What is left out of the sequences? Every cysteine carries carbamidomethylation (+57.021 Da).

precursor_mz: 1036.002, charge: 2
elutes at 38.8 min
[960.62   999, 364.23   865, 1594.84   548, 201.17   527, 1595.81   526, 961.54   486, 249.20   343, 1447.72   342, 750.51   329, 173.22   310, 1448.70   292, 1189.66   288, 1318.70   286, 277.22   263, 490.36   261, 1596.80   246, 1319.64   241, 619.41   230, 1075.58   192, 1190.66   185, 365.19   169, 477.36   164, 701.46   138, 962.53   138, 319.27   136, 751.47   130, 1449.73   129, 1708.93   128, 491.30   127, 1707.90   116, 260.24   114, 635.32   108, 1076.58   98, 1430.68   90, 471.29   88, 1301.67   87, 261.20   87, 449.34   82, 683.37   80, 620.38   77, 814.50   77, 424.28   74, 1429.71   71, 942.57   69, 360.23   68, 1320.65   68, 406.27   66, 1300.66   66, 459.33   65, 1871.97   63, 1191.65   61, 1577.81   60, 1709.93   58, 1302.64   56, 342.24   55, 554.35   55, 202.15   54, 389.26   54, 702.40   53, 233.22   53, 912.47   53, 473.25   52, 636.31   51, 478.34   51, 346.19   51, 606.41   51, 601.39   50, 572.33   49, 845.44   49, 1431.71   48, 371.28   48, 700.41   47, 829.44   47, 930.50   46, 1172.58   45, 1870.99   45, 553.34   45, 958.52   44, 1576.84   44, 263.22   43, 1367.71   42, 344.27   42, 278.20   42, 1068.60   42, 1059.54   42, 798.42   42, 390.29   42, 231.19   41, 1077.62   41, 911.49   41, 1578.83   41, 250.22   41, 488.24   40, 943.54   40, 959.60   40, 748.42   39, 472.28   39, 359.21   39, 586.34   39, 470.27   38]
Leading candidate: TVYIFEENDPIMETEIK
P(correct): 99%
Share of listed intensity explained: 69%; Cleavages seen: 13 of 16
Peak annotations:
173.22: a2
201.17: b2
260.24: y2
346.19: b3-H2O
364.23: b3
365.19: b3 13C
371.28: y3-H2O
389.26: y3
449.34: a4
459.33: b4-H2O
473.25: y4-NH3
477.36: b4
478.34: b4 13C
490.36: y4
601.39: y5-H2O
606.41: b5-H2O
619.41: y5
620.38: y5 13C
750.51: y6
751.47: y6 13C
942.57: y8-H2O
960.62: y8
961.54: y8 13C
1075.58: y9
1076.58: y9 13C
1172.58: y10-NH3
1189.66: y10
1300.66: y11-H2O
1301.67: y11-NH3
1302.64: y11-NH3 13C
1318.70: y11
1319.64: y11 13C
1429.71: y12-H2O
1430.68: y12-NH3
1431.71: y12-NH3 13C
1447.72: y12
1448.70: y12 13C
1576.84: y13-H2O
1577.81: y13-NH3
1578.83: y13-NH3 13C
1594.84: y13
1595.81: y13 13C
1707.90: y14
1708.93: y14 13C
1870.99: y15
1871.97: y15 13C

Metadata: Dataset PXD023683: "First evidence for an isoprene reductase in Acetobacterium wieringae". Digest: trypsin. Instrument: Orbitrap Fusion Lumos (fragmentation by HCD). Fragment m/z values are accurate only to about 0.5.